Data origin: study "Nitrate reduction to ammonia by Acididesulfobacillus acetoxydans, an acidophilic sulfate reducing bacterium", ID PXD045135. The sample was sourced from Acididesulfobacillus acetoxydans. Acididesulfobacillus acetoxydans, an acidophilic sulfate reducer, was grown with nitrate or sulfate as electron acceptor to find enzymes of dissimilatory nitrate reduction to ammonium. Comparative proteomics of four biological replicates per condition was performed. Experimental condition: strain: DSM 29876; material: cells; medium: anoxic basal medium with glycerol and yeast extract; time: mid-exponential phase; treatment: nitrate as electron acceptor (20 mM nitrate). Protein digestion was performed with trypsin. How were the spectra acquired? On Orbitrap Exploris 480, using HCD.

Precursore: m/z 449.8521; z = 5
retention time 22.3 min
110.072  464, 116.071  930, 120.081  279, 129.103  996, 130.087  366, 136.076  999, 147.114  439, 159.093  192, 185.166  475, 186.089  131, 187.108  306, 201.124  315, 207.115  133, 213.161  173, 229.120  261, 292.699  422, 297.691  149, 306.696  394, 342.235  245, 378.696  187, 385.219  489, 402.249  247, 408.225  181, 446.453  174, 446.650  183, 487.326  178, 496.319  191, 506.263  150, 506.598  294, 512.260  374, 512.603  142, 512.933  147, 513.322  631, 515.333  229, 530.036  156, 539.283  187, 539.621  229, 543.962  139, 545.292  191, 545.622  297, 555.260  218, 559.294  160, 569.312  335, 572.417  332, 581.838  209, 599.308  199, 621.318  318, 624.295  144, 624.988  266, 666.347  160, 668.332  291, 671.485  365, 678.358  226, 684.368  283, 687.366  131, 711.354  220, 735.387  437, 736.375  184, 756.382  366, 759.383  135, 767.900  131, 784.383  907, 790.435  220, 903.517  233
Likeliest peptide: RIDKVVLSHGHYDHTGGLLK - good, 90%
PTMs: none; Molecular formula: C100H161N31O28; Precursor error: +5.1 ppm; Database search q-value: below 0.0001; From protein: Metallo-beta-lactamase super protein (DEACI_0683, A0A8S0WLJ8); Protein positions: 59-78; Species: Acididesulfobacillus acetoxydans; Observed mass: 2244.224 Da; Stretches of unproven order: R1-D3, S8-H9, G10-T15
Assignments: 147.114 (y1) | 487.326 (y5) | 599.308 (y11(2+)) | 711.354 (y13(2+)) | 767.900 (y14(2+)) | 512.260 (y14(3+)) | 545.292 (y15(3+)) | 385.219 (b3) | 513.322 (b4) | 306.696 (b5(2+)) | 624.988 (b17(3+)) | 129.103 (y1-H2O) | 130.087 (y1-NH3) | 759.383 (y14-NH3(2+)) | 297.691 (b5-H2O(2+)) | 446.453 (parent-NH3(5+)) | 110.072 (imm H) | 136.076 (imm Y) | 446.650 (parent-NH3(5+) 13C) | 545.622 (y15(3+) 13C)